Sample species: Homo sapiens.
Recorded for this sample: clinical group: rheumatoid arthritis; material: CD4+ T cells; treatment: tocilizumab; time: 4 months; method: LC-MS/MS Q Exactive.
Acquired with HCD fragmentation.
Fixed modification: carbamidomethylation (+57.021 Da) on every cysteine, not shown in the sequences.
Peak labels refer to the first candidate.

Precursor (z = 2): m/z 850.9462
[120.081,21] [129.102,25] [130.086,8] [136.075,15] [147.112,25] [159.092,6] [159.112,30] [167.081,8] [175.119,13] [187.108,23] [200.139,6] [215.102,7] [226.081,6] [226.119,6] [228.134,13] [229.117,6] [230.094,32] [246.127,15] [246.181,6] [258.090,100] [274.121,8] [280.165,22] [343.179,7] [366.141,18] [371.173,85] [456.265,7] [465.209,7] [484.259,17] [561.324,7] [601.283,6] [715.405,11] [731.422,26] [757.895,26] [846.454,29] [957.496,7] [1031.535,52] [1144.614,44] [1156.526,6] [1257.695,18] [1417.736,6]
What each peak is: y1 +K (147.112), y2 +V (246.181), y5 +SDL (561.324), y7 +GI (731.422), y8 +N(+0.98) (846.454), y10 +GQ (1031.535), y11 +L (1144.614), y12 +I (1257.695), y13 +C (1417.736), y14++ +P (757.895), b2 +SV (187.108), y1-H2O (129.102), y1-NH3 (130.086), y9-NH3 (957.496), a2 (159.112), internal PCI (371.173), internal PCIL (484.259)
Candidate: SVPCILGQN(+0.98)GISDLVK
Confidence: secure, 99%
Mods: deamidation on N9 | Formula: C73H125N19O25S | Error: -2.1 ppm | From protein: L-lactate dehydrogenase A chain (LDHA, P00338) | Taxon: Homo sapiens | Observed mass: 1699.878 Da | Stretches of unproven order: S1-V2, G7-Q8, G10-I11, S12-L14